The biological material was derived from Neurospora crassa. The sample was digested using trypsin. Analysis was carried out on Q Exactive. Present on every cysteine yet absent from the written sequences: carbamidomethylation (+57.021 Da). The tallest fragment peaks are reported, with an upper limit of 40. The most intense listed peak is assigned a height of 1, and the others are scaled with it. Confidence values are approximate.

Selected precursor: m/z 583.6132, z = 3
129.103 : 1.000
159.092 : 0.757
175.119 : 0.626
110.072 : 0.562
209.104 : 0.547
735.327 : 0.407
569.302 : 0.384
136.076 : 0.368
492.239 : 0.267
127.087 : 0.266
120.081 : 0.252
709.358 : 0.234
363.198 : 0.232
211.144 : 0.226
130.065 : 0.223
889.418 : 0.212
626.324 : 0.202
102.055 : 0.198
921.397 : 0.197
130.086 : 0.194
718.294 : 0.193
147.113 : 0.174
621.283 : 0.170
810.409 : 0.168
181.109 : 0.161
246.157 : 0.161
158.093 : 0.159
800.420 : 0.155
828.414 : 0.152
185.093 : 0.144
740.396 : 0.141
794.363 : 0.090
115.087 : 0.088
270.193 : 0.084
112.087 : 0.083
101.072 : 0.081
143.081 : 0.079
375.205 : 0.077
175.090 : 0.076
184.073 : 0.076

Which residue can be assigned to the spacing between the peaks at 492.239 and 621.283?
For a gap of 129.044, the match is glutamate (E), with residue mass 129.043.

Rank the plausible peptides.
{"RLPSDGTTWNEETSR": 0.99}

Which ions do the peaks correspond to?
102.055	E immonium
112.087	R-17 immonium
127.087	b2-17^2
158.093	y1-17
159.092	W immonium
175.119	y1
185.093	int. PS
211.144	int. LP
270.193	b2
363.198	y3
492.239	y4
569.302	b5
621.283	y5
626.324	b6
709.358	b7-18
718.294	y6-17
735.327	y6
800.420	a8
810.409	b8-18
828.414	b8
921.397	y7

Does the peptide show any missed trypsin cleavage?
Yes, 1: after R1.

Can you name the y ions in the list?
y1, y3, y4, y5, y6 and y7.

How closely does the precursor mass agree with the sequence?
The calculated m/z is 583.6115, so the error is +3.0 ppm.

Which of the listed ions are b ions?
b2, b5, b6 and b8.